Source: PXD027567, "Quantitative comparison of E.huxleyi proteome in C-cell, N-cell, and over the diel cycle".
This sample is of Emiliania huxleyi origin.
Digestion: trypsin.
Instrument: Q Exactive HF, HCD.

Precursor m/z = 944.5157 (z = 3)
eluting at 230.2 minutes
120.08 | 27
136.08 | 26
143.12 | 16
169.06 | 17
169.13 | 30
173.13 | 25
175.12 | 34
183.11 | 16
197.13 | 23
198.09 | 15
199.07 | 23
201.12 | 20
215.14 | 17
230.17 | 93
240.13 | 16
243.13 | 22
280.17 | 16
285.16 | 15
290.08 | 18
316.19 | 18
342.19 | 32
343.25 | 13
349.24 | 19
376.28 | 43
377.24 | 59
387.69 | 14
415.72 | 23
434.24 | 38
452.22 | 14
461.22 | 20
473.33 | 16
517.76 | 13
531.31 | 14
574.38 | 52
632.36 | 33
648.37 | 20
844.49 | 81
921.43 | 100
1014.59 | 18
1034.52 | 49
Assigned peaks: 175.12 [y1 +R]; 434.24 [y4 +SAT]; 648.37 [y6 +TL]; 844.49 [y8 +PV]; 1014.59 [y10 +GL]; 377.24 [b1 +(+229.16)-F]; 531.31 [b3 +PG]; 632.36 [b4 +T]; 921.43 [b6 +C(+57.02)E]; 1034.52 [b7 +I]; 349.24 [a1]; 169.13 [PV-28 internal]; 173.13 [LS-28 internal]; 183.11 [LS-18 internal]; 197.13 [PV internal]; 201.12 [LS internal]; 215.14 [TL internal]; 243.13 [EI internal]; 285.16 [ING internal]; 290.08 [C(+57.02)E internal]; 120.08 [Imm-F]; 230.17 [intact tag]
Peptide call: (+229.16)-FPGTC(+57.02)EIIEGGLSINGLPVTLSATR
Conf.: good, 90%
Calculated mass: 2830.5102 Da
Mass error: +5.3 ppm
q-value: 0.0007
Protein match: Glyceraldehyde 3-phosphate dehydrogenase NAD(P) binding domain-containing protein (EMIHUDRAFT_421124, R1F431)
Species: Emiliania huxleyi
Neutral mass: 2830.525 Da